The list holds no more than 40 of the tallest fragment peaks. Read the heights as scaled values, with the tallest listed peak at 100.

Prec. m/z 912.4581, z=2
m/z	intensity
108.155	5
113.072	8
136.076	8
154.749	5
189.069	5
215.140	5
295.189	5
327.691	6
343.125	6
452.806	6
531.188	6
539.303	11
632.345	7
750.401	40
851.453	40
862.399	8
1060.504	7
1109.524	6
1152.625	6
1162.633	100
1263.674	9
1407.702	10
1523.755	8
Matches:
* GMIDGSTPTITPNPNFR[Label:13C(6)] (very likely)
Modified residues: a heavy SILAC label on R17
Error: +2.0 ppm
Matched intensity: 68%
Observed mass: 1822.902 Da
Order not fixed by the main ion series: G1-M2, I3-S6, P8-I10, P12-N13, P14-R17
Ions assigned: 539.303: y4, 750.401: y6, 851.453: y7, 1162.633: y10, 1263.674: y11, 632.345: y11++, 189.069: b2, 215.140: int TI

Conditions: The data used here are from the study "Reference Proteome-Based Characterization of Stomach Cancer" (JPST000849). The sample was prepared from Homo sapiens. Quantitative proteomic characterization of stomach (gastric) cancer cell lines using a SILAC-labelled reference proteome as an internal standard. Several gastric cancer cell lines (SNU-1, SNU-5, SNU-16, MKN-45, MKN-74) were analysed with replicates and peptide fractionation. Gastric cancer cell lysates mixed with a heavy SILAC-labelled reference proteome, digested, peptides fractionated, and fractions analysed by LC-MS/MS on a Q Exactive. Experimental condition: strain: SNU-16; material: cells; health: stomach cancer; fraction: fraction 6. Digestion enzyme: trypsin. How were the spectra acquired? On Q Exactive, using HCD.